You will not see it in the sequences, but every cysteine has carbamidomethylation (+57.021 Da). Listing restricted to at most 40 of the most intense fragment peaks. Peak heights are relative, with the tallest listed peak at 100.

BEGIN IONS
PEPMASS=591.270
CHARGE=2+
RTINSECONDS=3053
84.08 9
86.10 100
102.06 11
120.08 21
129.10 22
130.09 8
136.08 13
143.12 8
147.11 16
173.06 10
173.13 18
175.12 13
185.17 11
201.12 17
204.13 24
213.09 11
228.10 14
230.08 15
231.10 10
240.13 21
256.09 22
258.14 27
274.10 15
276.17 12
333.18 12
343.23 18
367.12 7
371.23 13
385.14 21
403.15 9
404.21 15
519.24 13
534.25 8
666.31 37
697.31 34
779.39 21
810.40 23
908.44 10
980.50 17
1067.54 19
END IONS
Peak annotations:
84.08	imm(K-NH3)
86.10	imm(L/I)
102.06	imm(E)
120.08	imm(F)
129.10	y(1)-H2O
130.09	y(1)-NH3
147.11	y(1)
173.06	b(2)
204.13	y(2)
213.09	int TE-H2O
231.10	int TE
256.09	b(3)-H2O
274.10	b(3)
333.18	y(3)
385.14	b(4)-H2O
403.15	b(4)
404.21	y(4)
519.24	y(5)
666.31	y(6)
779.39	y(7)
908.44	y(8)
Top hit: DGTEIFDAEGK (99%)
Chemical formula: C50H76N12O21; Theoretical neutral mass: 1180.5248 Da; Share of listed intensity explained: 57%; Backbone bonds with an ion: 9 of 10; Protein: Aminomethyltransferase (Esi_0046_0033, D7G1U3); Measured neutral mass: 1180.525 Da; Residues the ladder does not order: D1-G2
Likely co-fragmented peptide: ISGLIYEETR, charge 2, m/z 590.81; its peaks: y(1) 175.12, b(2) 201.12, b(3) 258.14, y(2) 276.17, b(4) 371.23, y(4) 534.25, y(5) 697.31, y(6) 810.40, y(8) 980.50, y(9) 1067.54

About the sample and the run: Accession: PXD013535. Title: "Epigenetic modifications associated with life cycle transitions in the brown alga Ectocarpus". The sample was sourced from Ectocarpus siliculosus. The study surveys histone post-translational modifications in the brown alga Ectocarpus by mass spectrometry of gel-purified histones. It combines this census with ChIP-seq and RNA-seq of sporophyte and gametophyte generations to relate histone marks to generation-biased gene expression. The deposited runs are identification runs. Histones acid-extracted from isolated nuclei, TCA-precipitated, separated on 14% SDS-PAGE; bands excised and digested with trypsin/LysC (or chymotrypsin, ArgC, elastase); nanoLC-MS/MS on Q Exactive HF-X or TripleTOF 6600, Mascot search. Recorded for this sample: strain: Ec32; material: histones from isolated nuclei; extract: acid-extracted histones, SDS-PAGE gel band, protease digest. The peptides result from digestion with trypsin. Precursors were fragmented using HCD; instrument: Q Exactive HF-X.